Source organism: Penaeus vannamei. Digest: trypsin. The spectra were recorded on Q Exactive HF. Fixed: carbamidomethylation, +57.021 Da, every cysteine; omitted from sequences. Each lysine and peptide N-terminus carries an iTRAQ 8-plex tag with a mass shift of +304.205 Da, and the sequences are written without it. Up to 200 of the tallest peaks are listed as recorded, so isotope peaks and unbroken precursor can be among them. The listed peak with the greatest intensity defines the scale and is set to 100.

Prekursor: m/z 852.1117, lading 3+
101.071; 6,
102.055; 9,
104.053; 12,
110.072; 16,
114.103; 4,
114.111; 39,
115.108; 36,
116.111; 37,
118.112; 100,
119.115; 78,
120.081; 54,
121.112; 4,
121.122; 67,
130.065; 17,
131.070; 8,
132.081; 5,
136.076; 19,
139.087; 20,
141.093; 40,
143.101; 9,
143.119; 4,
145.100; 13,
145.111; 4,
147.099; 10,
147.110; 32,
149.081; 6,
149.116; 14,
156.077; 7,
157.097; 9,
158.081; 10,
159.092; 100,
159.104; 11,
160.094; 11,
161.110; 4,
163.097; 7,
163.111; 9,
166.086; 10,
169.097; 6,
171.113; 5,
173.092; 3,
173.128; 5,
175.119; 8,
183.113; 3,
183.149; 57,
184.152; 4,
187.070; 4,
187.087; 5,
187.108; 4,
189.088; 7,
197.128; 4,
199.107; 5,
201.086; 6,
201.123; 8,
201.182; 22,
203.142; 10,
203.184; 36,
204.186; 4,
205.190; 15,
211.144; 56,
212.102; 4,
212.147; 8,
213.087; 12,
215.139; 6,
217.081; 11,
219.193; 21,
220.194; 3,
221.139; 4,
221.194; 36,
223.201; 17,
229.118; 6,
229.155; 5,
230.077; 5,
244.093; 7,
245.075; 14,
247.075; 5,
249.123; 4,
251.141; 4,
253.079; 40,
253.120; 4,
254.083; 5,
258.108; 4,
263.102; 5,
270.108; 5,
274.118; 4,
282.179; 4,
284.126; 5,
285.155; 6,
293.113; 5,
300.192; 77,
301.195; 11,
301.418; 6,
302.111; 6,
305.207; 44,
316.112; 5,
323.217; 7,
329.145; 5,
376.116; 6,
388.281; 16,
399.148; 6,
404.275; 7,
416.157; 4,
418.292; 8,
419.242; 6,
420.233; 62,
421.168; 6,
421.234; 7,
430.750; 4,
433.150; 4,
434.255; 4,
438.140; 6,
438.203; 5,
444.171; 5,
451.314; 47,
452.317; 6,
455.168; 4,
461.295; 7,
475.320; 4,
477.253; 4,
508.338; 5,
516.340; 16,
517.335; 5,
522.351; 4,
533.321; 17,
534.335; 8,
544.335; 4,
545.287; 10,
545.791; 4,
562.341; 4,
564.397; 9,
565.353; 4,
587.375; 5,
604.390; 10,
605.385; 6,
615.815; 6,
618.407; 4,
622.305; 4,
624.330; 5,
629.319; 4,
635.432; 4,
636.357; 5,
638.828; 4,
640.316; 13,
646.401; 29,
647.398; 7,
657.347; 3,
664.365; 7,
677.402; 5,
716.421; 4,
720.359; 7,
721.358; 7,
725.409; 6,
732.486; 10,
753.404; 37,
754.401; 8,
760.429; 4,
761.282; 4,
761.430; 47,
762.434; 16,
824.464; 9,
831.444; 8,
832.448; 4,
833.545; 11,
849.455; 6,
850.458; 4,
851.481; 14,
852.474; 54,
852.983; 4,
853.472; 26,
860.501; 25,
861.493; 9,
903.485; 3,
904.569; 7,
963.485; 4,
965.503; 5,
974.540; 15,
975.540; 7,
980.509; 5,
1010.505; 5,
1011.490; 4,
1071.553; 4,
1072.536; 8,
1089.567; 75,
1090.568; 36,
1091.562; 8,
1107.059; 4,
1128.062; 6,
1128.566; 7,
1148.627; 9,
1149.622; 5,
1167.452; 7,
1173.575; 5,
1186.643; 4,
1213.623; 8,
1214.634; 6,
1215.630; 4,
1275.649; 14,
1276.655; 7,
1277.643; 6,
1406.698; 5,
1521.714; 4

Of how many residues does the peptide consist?
Its length is 17 residues.

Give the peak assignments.
102.06 -> Imm-E; 104.05 -> Imm-M; 114.10 -> reporter ion; 114.11 -> reporter ion; 115.11 -> reporter ion; 116.11 -> reporter ion; 118.11 -> reporter ion; 119.12 -> reporter ion; 121.11 -> reporter ion; 121.12 -> reporter ion; 159.09 -> Imm-W; 160.09 -> Imm-W isotope; 203.14 -> y2; 282.18 -> y3-H2O; 300.19 -> y3; 301.20 -> y3 isotope; 316.11 -> int DEA; 329.15 -> int DVN; 376.12 -> int MDE; 416.16 -> int NDW; 420.23 -> b1; 421.23 -> b1 isotope; 433.15 -> int DWM; 444.17 -> int DVND; 533.32 -> b2; 587.38 -> int ATK-H2O; 605.39 -> int ATK; 618.41 -> a3; 646.40 -> b3; 732.49 -> y4; 761.43 -> b4; 762.43 -> b4 isotope; 833.55 -> y5; 860.50 -> b5; 904.57 -> y6; 974.54 -> b6; 975.54 -> b6 isotope; 1011.49 -> y15 2+; 1071.55 -> b7-H2O; 1072.54 -> b7-NH3; 1089.57 -> b7; 1090.57 -> b7 isotope; 1091.56 -> b7 2nd isotope; 1128.06 -> b14 2+; 1128.57 -> b14 2+ isotope; 1148.63 -> y8; 1149.62 -> y8 isotope; 1275.65 -> b8; 1276.66 -> b8 isotope; 1406.70 -> b9; 1521.71 -> b10

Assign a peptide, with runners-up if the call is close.
DLLDVNDWMDEATKPLA [confident, 99%]

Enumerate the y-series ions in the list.
y2, y3, y4, y5, y6, y8 and y15.

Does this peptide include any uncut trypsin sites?
There are none.

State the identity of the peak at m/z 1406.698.
The peak at m/z 1406.698 is b9: the first 9 residues (DLLDVNDWM), charge 1+.